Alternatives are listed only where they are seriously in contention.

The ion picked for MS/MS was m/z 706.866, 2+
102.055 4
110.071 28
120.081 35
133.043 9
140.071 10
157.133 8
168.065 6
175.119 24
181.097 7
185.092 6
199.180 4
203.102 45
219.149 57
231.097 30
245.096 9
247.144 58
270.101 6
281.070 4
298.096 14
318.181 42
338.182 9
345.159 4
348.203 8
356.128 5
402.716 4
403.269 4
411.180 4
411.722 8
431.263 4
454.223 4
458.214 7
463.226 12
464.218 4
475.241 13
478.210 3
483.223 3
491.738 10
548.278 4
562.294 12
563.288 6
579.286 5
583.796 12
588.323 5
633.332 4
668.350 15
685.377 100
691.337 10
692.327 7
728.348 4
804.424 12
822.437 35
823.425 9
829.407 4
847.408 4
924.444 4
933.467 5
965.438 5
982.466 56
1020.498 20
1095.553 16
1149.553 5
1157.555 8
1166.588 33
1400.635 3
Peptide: FVAIC[+57.0215]HPLHYR - 99%
Monoisotopic mass: 1411.7183 Da | Bonds covered: 10 of 10 | Observed mass: 1411.717 Da | Order taken from the database: none
Peak labels:
110.071  immonium H
120.081  immonium F
133.043  immonium C(cam)
175.119  y1
219.149  a2
247.144  b2
270.101  internal-C[+57.0215]H-CO
298.096  internal-C[+57.0215]H
318.181  b3
338.182  y2
345.159  internal-AIC[+57.0215]
348.203  internal-HPL
403.269  a4
411.180  internal-IC[+57.0215]H
411.722  y6²⁺
431.263  b4
458.214  y3-NH3
475.241  y3
483.223  y7-NH3²⁺
491.738  y7²⁺
548.278  y8²⁺
583.796  y9²⁺
588.323  y4
633.332  y10²⁺
668.350  y5-NH3
685.377  y5
728.348  b6
822.437  y6
965.438  y7-NH3
982.466  y7
1095.553  y8
1149.553  y9-NH3
1166.588  y9

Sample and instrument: Experimental condition: run type: standard. Fragmented by HCD. The peptides are synthetic standards.